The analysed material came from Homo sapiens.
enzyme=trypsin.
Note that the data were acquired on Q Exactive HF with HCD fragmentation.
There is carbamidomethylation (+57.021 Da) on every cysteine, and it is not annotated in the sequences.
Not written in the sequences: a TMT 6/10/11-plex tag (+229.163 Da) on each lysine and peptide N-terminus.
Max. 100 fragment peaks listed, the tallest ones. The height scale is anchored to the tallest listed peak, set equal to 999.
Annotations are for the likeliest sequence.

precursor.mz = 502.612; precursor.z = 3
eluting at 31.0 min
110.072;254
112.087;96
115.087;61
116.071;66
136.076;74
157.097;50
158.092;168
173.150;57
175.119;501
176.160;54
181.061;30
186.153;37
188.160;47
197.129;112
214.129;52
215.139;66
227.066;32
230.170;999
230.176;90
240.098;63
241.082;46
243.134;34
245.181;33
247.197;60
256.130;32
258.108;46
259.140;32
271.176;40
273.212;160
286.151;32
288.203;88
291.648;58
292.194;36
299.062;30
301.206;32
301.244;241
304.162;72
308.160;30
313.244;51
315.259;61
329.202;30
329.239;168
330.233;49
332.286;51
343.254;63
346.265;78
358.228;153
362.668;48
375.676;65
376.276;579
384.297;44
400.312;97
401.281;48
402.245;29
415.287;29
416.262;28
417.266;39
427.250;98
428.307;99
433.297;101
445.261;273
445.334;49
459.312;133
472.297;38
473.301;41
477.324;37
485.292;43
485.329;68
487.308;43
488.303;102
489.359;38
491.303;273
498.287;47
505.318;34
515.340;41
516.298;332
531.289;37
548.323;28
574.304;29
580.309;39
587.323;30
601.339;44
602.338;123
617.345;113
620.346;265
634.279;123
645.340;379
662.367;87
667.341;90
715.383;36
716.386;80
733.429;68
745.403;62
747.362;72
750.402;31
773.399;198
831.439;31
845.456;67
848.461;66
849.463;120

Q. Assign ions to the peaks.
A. 376.28: y1, 491.30: y2, 620.35: y3, 733.43: y4, 531.29: y7^2, 358.23: b1, 445.26: b2, 516.30: b3, 645.34: b4, 773.40: b5, 602.34: y3-H2O, 427.25: b2-H2O, 498.29: b3-H2O, 330.23: a1, 417.27: a2, 488.30: a3, 617.35: a4, 745.40: a5, 230.17: tag ion

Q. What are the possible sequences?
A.
1. QSAEQLEDK: 0.99

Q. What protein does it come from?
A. Phosphoacetylglucosamine mutase (PGM3, O95394), residues 389 to 397.